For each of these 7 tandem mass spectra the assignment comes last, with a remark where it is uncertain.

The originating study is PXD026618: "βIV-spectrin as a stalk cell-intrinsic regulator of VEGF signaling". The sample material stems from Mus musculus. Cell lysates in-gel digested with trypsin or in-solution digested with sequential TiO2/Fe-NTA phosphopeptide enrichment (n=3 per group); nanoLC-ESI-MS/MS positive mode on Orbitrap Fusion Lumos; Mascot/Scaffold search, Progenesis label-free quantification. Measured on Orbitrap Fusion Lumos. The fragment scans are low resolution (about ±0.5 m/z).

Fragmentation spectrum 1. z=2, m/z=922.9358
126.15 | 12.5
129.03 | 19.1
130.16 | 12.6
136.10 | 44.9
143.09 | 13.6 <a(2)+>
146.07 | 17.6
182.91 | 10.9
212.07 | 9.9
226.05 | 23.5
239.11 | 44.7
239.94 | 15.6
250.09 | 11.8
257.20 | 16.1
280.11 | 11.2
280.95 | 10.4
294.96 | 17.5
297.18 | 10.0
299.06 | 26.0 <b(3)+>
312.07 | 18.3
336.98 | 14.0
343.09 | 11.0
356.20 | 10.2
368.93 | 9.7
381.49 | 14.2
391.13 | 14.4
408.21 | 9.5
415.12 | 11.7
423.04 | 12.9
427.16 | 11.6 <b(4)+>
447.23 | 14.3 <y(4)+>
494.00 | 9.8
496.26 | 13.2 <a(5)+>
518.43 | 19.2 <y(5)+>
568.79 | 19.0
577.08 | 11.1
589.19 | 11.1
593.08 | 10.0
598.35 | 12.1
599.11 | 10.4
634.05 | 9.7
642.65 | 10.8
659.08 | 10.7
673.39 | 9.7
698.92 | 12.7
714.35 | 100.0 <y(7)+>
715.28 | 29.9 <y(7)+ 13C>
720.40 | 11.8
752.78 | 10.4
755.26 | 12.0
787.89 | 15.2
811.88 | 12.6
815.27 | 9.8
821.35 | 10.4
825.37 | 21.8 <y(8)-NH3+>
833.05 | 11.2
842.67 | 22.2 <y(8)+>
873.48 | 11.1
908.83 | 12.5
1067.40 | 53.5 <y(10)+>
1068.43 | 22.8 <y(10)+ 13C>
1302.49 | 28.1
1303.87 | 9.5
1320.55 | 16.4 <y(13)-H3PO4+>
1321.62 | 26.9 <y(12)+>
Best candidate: AVQQPSS[Phospho]PQQPVAGSQR
P(correct): 80%
Runners-up: AVQQPS[Phospho]SPQQPVAGSQR, 15%
Organism: Mus musculus

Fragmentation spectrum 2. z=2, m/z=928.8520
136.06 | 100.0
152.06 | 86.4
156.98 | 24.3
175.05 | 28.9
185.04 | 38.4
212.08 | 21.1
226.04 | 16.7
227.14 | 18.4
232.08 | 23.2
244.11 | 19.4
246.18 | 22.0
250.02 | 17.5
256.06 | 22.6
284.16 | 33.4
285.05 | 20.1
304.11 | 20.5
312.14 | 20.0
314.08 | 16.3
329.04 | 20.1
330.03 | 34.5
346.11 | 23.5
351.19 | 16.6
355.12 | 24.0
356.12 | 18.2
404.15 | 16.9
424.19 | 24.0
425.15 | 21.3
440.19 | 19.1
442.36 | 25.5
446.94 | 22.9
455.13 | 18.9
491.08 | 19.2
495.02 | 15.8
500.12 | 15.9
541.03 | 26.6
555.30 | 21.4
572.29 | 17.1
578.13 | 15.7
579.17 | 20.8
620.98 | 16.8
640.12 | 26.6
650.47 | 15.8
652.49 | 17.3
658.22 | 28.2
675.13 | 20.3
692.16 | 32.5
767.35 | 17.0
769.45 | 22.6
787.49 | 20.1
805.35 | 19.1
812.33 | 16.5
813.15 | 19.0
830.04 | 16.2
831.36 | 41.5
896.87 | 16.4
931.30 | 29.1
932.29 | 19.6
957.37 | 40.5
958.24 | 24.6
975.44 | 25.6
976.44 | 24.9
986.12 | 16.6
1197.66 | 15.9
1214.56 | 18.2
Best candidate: unassigned

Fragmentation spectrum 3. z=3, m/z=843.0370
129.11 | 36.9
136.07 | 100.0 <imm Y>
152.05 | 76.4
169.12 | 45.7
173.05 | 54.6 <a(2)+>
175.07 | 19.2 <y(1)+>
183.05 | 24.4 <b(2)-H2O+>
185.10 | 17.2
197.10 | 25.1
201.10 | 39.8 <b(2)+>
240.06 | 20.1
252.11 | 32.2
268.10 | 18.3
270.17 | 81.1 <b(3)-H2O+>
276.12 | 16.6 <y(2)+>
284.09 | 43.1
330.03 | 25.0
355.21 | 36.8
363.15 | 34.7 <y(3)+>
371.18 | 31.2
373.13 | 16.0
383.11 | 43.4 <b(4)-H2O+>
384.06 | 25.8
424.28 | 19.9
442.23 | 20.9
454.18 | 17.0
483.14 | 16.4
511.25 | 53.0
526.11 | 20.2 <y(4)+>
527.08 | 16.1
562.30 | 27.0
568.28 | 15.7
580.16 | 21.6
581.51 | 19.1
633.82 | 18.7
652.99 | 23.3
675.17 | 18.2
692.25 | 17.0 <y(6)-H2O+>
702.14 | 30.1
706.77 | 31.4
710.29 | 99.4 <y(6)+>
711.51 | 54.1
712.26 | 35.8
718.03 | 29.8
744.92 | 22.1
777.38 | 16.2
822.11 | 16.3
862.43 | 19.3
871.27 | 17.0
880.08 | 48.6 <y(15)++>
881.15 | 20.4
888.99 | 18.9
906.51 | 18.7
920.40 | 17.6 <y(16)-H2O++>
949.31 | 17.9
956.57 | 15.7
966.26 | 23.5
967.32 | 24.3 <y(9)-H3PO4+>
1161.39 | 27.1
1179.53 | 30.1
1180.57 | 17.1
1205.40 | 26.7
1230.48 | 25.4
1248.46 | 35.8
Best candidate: LSSLTAPVGEKS[Phospho]PDSTS[Phospho]PSYSTR
P(correct): 40%
Runners-up: LSS[Phospho]LTAPVGEKSPDSTS[Phospho]PSYSTR, 20%; LSSLTAPVGEKS[Phospho]PDS[Phospho]TSPSYSTR, 10%; LSSLTAPVGEKS[Phospho]PDST[Phospho]SPSYSTR, 5%; something else, 25%

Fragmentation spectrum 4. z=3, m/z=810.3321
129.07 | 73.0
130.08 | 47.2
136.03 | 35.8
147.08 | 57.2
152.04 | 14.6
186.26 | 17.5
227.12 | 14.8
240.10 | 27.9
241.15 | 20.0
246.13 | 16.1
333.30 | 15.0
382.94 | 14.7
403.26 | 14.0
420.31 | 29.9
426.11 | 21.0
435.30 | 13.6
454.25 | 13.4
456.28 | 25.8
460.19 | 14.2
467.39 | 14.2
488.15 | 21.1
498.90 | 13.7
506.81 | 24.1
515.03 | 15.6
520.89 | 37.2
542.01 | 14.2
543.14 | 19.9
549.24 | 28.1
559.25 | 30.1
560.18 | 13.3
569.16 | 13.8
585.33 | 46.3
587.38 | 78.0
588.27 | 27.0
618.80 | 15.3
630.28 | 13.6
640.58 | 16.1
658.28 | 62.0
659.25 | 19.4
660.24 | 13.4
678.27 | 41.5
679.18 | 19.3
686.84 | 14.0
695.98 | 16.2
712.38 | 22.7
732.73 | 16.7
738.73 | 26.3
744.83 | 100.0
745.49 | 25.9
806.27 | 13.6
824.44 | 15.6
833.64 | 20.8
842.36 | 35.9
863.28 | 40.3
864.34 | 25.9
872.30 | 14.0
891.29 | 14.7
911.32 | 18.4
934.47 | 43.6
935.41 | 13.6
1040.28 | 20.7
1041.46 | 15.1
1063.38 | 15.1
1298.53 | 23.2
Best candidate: none found

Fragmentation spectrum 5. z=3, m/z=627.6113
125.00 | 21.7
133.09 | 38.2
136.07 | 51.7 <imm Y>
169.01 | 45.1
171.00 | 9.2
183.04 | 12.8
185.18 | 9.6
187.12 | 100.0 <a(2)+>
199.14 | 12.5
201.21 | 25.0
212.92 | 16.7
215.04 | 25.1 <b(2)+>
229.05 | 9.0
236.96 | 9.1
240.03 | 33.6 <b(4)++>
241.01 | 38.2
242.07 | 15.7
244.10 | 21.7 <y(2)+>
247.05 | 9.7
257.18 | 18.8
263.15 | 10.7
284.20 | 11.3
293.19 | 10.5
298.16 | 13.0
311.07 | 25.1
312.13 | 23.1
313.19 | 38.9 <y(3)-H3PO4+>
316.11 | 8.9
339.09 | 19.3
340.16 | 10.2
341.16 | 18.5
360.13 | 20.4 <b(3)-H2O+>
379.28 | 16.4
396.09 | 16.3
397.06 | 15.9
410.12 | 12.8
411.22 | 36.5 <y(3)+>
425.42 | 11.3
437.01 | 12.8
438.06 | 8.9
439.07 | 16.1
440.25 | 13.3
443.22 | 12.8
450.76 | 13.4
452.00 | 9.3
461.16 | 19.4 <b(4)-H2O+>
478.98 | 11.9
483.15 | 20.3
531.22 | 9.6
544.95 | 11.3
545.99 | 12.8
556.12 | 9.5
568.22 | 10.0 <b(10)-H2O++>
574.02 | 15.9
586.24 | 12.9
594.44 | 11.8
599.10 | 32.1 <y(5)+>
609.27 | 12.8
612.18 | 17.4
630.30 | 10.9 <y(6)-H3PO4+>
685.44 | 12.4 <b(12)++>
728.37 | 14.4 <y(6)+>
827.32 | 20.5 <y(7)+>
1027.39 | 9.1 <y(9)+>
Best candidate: DVYTIFDAEVESTS[Phospho]PK
P(correct): 95%
PTMs: phosphorylation on S14
Calculated monoisotopic mass: 1879.8129 Da
Error: -0.4 ppm
Organism: Mus musculus
Order taken from the database: D1-V2, Y3-T4, I5-D7, A8-E9, P15-K16

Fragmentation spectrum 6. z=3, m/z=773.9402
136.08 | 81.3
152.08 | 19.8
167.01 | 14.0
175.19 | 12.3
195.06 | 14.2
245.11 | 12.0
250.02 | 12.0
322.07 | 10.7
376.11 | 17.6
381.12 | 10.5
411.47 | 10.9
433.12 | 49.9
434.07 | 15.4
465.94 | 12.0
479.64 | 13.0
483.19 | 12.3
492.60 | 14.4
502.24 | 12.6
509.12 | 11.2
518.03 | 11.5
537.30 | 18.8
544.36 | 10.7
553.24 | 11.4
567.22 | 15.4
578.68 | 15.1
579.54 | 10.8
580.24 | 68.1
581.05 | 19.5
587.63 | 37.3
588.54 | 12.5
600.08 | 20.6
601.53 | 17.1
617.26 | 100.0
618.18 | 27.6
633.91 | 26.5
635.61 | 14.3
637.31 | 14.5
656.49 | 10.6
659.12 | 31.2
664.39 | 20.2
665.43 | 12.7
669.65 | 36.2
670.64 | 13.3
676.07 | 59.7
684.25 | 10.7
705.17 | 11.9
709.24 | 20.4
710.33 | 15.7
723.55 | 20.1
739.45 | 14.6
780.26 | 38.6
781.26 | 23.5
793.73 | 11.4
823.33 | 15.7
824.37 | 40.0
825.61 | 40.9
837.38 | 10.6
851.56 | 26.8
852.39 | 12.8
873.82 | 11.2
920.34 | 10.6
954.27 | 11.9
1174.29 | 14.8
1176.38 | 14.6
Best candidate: unidentified

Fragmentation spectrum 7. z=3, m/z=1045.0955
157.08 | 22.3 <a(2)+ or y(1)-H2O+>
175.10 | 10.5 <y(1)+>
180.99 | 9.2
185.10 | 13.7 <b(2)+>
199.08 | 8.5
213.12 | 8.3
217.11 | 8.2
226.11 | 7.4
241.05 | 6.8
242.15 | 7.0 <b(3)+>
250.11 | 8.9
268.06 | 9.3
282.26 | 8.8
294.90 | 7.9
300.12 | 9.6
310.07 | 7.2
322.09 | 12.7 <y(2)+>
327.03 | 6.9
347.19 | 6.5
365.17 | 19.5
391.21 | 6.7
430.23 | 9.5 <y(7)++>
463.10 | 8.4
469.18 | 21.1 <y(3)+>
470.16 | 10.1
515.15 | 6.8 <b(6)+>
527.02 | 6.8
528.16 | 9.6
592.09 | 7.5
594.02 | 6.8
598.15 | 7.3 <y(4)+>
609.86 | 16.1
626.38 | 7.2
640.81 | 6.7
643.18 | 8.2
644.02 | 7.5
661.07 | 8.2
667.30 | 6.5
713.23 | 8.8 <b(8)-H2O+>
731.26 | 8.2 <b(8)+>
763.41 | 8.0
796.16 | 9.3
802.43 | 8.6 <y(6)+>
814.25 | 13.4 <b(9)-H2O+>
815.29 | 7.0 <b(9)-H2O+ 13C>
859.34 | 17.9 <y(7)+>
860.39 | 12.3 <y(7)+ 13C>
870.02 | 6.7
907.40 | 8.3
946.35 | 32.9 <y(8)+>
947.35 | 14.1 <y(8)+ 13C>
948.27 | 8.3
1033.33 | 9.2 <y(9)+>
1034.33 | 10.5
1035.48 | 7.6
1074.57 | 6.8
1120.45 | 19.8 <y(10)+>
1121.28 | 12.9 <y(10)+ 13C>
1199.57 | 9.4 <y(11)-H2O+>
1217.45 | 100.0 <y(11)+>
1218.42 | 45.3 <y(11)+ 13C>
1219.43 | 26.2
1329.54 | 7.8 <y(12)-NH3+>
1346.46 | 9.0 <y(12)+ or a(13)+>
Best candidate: AIGSGESETPPS[Phospho]T[Phospho]PTSQEPSSSGGFEFFR
P(correct): 20%
Runners-up: AIGSGESET[Phospho]PPST[Phospho]PTSQEPSSSGGFEFFR, 20%; AIGSGESETPPST[Phospho]PT[Phospho]SQEPSSSGGFEFFR, 10%; AIGSGESETPPST[Phospho]PTS[Phospho]QEPSSSGGFEFFR, 10%; something else, 40%